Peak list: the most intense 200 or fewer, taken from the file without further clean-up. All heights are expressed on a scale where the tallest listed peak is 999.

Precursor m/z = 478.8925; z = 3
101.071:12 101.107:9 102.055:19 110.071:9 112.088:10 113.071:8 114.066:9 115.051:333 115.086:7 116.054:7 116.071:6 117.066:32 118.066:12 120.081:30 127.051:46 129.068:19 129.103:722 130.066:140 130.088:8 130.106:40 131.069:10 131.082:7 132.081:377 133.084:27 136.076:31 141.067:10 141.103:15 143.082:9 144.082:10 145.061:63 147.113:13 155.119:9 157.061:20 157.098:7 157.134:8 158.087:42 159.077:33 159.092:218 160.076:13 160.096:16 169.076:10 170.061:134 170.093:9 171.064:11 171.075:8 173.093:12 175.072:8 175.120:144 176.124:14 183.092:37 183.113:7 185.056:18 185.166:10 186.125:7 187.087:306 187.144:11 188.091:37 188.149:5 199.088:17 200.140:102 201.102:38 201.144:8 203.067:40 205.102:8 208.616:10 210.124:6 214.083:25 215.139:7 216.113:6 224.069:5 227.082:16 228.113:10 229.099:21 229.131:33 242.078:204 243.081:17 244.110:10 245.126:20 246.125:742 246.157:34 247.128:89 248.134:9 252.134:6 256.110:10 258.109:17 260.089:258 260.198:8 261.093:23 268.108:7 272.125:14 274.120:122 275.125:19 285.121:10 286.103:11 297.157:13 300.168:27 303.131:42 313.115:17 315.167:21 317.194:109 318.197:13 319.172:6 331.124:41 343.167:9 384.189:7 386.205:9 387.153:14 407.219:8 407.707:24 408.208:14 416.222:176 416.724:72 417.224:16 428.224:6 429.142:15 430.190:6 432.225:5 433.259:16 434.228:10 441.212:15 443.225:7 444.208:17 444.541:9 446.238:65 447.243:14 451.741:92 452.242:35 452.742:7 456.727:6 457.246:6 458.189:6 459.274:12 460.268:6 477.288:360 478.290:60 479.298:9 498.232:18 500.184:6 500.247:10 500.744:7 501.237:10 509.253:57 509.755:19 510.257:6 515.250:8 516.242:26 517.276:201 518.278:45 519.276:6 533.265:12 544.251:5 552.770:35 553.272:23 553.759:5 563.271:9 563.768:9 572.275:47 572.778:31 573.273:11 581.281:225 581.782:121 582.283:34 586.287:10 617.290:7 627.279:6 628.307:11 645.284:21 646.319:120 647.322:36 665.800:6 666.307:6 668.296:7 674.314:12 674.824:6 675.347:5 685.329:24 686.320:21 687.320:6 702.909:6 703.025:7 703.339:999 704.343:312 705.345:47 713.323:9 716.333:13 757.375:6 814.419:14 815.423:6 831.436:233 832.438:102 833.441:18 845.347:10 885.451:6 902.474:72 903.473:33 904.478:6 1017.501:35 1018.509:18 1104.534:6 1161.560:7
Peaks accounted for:
y1 175.120
y2 246.157
y3 317.194
y4 446.238
y5 517.276
y6 646.319
y7 703.339
y8 831.436
y8(2+) 416.222
y9 902.474
y9(2+) 451.741
y10 1017.501
y10(2+) 509.253
y11 1104.534
y11(2+) 552.770
y12 1161.560
y12(2+) 581.281
b2 274.120
y2-17 229.131
y3-17 300.168
y4-18 428.224
y5-17 500.247
y6-18 628.307
y7-18 685.329
y7-17 686.320
y7-18(2+) 343.167
y8-18(2+) 407.219
y8-17(2+) 407.707
y9-17 885.451
y9-17(2+) 443.225
y12-18(2+) 572.275
b2-18 256.110
a2 246.125
AA-28 internal 115.086
GS-28 internal 117.066
GS-18 internal 127.051
AA internal 143.082
GS internal 145.061
SD-28 internal 175.072
SD-18 internal 185.056
KG internal 186.125
AK internal 200.140
SD internal 203.067
WG-28 internal 216.113
GSD-18 internal 242.078
WG internal 244.110
GEA internal 258.109
GSD internal 260.089
AEA internal 272.125
DAK internal 315.167
GSDA internal 331.124
AKGE internal 386.205
GEAE internal 387.153
imm(K) 101.107
imm(E) 102.055
imm(R-17) 112.088
imm(W) 159.092
imm(W) iso1 160.096
y1 iso1 176.124
AK internal iso1 201.144
GSD-18 internal iso1 243.081
a2 iso1 247.128
a2 iso2 248.134
GSD internal iso1 261.093
b2 iso1 275.125
y3 iso1 318.197
y8-17(2+) iso1 408.208
y8(2+) iso1 416.724
y8(2+) iso2 417.224
y4 iso1 447.243
y9(2+) iso1 452.242
y9(2+) iso2 452.742
y10(2+) iso1 509.755
y10(2+) iso2 510.257
y5 iso1 518.278
y5 iso2 519.276
y11(2+) iso1 553.272
y12-18(2+) iso1 572.778
y12(2+) iso1 581.782
y12(2+) iso2 582.283
y6 iso1 647.322
y7-17 iso1 687.320
y7 iso1 704.343
y7 iso2 705.345
y8 iso1 832.438
y8 iso2 833.441
y9 iso1 903.473
y9 iso2 904.478
y10 iso1 1018.509
Rank 1: SWGSDAKGEAEAAR (confident, 99%)
Theoretical neutral mass: 1433.6535 Da | Intensity explained: 62% | Bond coverage: 12 of 13 | Residues whose order the peaks leave open: S1-W2

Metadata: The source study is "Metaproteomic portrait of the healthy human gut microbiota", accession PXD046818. Experimental condition: organism: human gut metagenome; material: feces; clinical group: healthy. Proteins were subjected to digestion with trypsin. The measurements used orbitrap as the mass spectrometer and HCD for fragmentation.